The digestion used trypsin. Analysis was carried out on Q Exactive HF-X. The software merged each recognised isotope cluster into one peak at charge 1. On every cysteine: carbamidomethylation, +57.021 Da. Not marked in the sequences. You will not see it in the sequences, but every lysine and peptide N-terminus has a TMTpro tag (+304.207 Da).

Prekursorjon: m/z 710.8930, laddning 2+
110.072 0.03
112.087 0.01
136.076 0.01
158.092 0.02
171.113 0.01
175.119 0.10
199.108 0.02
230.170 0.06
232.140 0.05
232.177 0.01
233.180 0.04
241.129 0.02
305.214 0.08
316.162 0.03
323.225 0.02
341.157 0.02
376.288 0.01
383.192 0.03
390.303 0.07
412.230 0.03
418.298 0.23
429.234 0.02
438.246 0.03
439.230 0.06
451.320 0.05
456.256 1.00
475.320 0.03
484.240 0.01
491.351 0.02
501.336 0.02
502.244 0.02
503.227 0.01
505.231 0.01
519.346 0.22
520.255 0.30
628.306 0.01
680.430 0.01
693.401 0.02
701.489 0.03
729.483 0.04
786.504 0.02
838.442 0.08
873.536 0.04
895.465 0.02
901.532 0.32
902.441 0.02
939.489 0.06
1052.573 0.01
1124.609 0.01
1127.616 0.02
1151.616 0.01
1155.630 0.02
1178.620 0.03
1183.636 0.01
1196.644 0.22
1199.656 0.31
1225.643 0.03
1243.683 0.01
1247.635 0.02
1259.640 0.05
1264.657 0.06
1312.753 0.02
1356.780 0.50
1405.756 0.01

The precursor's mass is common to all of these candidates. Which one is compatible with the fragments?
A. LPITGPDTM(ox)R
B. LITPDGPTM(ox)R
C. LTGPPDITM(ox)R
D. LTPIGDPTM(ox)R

Candidate D. Series b and y, matched ions: 5 for A, 6 for B, 5 for C and 9 for D.

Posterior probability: 0.99
Peaks accounted for: immonium R-NH3 at 112.087; y1-NH3 at 158.092; y1 at 175.119; tag ion at 305.214; internal-PIGD at 383.192; a1 at 390.303; b1 at 418.298; y4-CH4SO at 456.256; a2 at 491.351; b2-H2O at 501.336; y9²⁺ at 502.244; y4-NH3 at 503.227; b2 at 519.346; y4 at 520.255; y6-CH4SO at 628.306; a4 at 701.489; b4 at 729.483; b5 at 786.504; y8-CH4SO at 838.442; a6 at 873.536; b6 at 901.532; y8 at 902.441; y9-CH4SO at 939.489